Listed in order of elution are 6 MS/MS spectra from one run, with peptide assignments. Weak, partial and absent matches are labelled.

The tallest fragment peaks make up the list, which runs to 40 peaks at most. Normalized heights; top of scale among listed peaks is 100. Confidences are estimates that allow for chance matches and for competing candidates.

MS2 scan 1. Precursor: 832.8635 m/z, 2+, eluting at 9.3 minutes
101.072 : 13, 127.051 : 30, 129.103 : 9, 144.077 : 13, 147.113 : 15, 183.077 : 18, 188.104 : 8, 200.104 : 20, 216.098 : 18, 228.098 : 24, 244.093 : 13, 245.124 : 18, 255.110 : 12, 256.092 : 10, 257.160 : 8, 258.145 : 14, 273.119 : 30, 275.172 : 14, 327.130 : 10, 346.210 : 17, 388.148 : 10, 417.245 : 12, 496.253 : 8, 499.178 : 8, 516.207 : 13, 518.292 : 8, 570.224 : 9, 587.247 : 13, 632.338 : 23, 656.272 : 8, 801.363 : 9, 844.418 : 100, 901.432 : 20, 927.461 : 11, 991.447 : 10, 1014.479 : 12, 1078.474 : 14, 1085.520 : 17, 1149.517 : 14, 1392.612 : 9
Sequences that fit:
* [+57.0215]-NTDQASM[+15.9949]PDNTAAQK (confidence 65%)
* something unlisted (confidence 35%)
What each peak is:
y1: 147.113
y2: 275.172
y3: 346.210
y4: 417.245
y5: 518.292
y6: 632.338
y8: 844.418
y9: 991.447
y10: 1078.474
y11: 1149.517
y13: 1392.612
b2: 273.119
b3: 388.148
b4: 516.207
b5: 587.247
y1-H2O: 129.103
y2-H2O: 257.160
y2-NH3: 258.145
y9-CH4SO: 927.461
y11-CH4SO: 1085.520
b2-H2O: 255.110
b2-NH3: 256.092
b4-NH3: 499.178
b5-NH3: 570.224
b6-H2O: 656.272
a1: 144.077
a2: 245.124
int(NT-CO): 188.104
int(QA): 200.104
int(NT): 216.098
int(DQ): 244.093
int(PDN): 327.130
Imm-Q: 101.072

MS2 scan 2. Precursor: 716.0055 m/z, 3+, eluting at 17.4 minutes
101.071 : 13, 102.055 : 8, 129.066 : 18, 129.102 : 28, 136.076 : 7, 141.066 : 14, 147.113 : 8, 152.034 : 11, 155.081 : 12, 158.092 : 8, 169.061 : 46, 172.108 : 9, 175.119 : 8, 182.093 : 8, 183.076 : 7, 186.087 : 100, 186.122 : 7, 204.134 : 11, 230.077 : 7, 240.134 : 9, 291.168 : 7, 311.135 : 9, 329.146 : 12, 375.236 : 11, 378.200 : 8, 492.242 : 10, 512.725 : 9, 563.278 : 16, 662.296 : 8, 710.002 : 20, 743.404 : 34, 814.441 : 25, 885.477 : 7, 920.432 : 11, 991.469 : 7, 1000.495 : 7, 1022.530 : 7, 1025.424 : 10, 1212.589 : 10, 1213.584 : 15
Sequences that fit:
* QAQQE[+57.0215]RDELADEIANSSGK (confidence 15%)
* QAQQERDE[+57.0215]LADEIANSSGK (confidence 15%)
* QAQQERD[+57.0215]ELADEIANSSGK (confidence 5%)
* something unlisted (confidence 65%)
These differ only in where the modification sits.
What each peak is (top candidate):
y1: 147.113
y2: 204.134
y3: 291.168
y4: 378.200
y5: 492.242
y6: 563.278
y9: 920.432
y10: 991.469
y1-H2O: 129.102
y2-H2O: 186.122
b2-H2O: 182.093
b2-NH3: 183.076
b3-NH3: 311.135
b8-NH3: 1025.424
b8-H2O²⁺: 512.725
b11-H2O²⁺: 662.296
a1: 101.071
a2: 172.108
prec-H2O³⁺: 710.002
Imm-E: 102.055

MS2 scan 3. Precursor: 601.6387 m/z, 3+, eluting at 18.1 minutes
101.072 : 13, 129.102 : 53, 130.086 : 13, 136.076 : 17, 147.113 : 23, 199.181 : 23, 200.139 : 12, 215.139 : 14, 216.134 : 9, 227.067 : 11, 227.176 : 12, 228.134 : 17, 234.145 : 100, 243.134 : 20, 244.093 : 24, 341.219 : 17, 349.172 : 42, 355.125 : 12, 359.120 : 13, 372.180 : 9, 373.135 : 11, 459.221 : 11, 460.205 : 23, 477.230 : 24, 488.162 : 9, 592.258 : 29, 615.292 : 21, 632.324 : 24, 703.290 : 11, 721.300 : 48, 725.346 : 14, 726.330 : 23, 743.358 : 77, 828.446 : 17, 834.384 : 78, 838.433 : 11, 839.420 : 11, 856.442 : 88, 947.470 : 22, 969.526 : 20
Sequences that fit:
* KLEEDQIILEDQN[+0.9840]SK (confidence 99%)
What each peak is:
y1: 147.113
y2: 234.145
y3: 349.172
y4: 477.230
y5: 592.258
y6: 721.300
y7: 834.384
y8: 947.470
b6: 743.358
b6²⁺: 372.180
b7: 856.442
b8: 969.526
y1-H2O: 129.102
y1-NH3: 130.086
y2-H2O: 216.134
y4-H2O: 459.221
y4-NH3: 460.205
y6-H2O: 703.290
b6-H2O: 725.346
b6-NH3: 726.330
b7-H2O: 838.433
b7-NH3: 839.420
a7: 828.446
int(II-CO): 199.181
int(LE-CO): 215.139
int(II): 227.176
int(LE): 243.134
int(DQ): 244.093
int(EDQ-H2O): 355.125
int(DQN[+0.9840]): 359.120
int(EDQ): 373.135
int(EDQN[+0.9840]): 488.162
Imm-Q: 101.072

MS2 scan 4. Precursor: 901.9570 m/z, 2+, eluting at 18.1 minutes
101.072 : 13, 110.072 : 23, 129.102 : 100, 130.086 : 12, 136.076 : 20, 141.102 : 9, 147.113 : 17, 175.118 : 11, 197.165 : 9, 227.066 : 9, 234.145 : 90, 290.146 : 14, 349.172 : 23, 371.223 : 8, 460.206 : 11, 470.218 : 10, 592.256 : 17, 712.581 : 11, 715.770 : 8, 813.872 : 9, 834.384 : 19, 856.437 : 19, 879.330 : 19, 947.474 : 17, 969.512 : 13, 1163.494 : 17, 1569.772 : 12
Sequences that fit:
* KLEEDQIILEDQN[+0.9840]SK (confidence 99%)
What each peak is:
y1: 147.113
y2: 234.145
y3: 349.172
y5: 592.256
y7: 834.384
y8: 947.474
b3: 371.223
b7: 856.437
b8: 969.512
b13: 1569.772
y1-H2O: 129.102
y1-NH3: 130.086
y4-NH3: 460.206
Imm-Q: 101.072

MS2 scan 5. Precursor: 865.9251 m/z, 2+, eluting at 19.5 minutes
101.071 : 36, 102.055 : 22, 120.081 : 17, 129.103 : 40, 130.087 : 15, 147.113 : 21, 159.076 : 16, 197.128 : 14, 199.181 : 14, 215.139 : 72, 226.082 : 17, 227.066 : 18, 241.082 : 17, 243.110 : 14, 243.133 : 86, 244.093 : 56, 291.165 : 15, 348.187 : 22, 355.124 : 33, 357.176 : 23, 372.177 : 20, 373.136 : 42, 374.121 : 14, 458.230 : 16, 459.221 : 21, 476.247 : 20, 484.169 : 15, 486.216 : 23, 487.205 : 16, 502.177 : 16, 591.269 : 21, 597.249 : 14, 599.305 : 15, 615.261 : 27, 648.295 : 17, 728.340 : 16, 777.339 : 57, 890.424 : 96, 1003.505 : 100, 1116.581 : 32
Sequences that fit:
* LEEDQIILE[+57.0215]DQNSK (confidence 40%)
* LEEDQIILED[+57.0215]QNSK (confidence 35%)
* something unlisted (confidence 25%)
These differ only in where the modification sits.
What each peak is (top candidate):
y1: 147.113
y3: 348.187
y4: 476.247
y5: 591.269
y6: 777.339
y7: 890.424
y8: 1003.505
y9: 1116.581
b2: 243.133
b3: 372.177
b4: 487.205
b5: 615.261
b6: 728.340
y1-H2O: 129.103
y1-NH3: 130.087
y4-H2O: 458.230
y4-NH3: 459.221
b5-H2O: 597.249
a2: 215.139
int(QN): 243.110
int(DQ): 244.093
int(EDQ-H2O): 355.124
int(DQI): 357.176
int(EDQ): 373.136
int(EED): 374.121
int(EDQI): 486.216
int(EEDQ): 502.177
Imm-Q: 101.071
Imm-E: 102.055

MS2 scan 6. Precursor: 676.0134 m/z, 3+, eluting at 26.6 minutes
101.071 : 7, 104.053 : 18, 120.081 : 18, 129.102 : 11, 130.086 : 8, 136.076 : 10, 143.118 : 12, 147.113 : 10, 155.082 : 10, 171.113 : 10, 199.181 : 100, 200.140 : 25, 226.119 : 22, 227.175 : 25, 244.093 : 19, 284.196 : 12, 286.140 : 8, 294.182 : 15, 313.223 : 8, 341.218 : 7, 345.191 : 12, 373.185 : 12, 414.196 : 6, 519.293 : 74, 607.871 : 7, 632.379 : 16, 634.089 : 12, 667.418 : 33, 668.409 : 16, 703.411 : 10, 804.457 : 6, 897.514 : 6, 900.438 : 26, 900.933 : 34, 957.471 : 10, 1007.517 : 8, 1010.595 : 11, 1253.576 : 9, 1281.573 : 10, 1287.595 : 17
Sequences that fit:
* IIGLDQVAGMSDTALPGAFK with a sodium ion in place of a proton (+21.982 Da); the site is not settled (confidence 40%)
* something unlisted (confidence 60%)
What each peak is:
y1: 147.113
y2: 294.182
y5: 519.293
y6: 632.379
y7: 703.411
y8: 804.457
y13: 1287.595
y18²⁺: 900.438
b2: 227.175
b3: 284.196
y1-H2O: 129.102
y1-NH3: 130.086
a2: 199.181
int(IG-CO): 143.118
int(PG): 155.082
int(IG): 171.113
int(PGA): 226.119
int(DQ): 244.093
int(GLD): 286.140
int(PGAF): 373.185
int(GLDQ): 414.196
Imm-Q: 101.071
Imm-M: 104.053
Imm-F: 120.081
y18²⁺ M+1: 900.933

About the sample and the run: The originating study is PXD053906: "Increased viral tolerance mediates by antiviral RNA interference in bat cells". The origin of the sample is Pteropus alecto. Sample details: strain: PaKi (bat kidney cell line); material: cell lysate immunoprecipitate; treatment: Sindbis virus (SINV-GFP) infection; dose: MOI 0.5; time: 24 h post infection; extract: J2 anti-dsRNA antibody pull-down. Protease used: trypsin. The peptide ions were fragmented by HCD; the mass spectrometer was Q Exactive HF.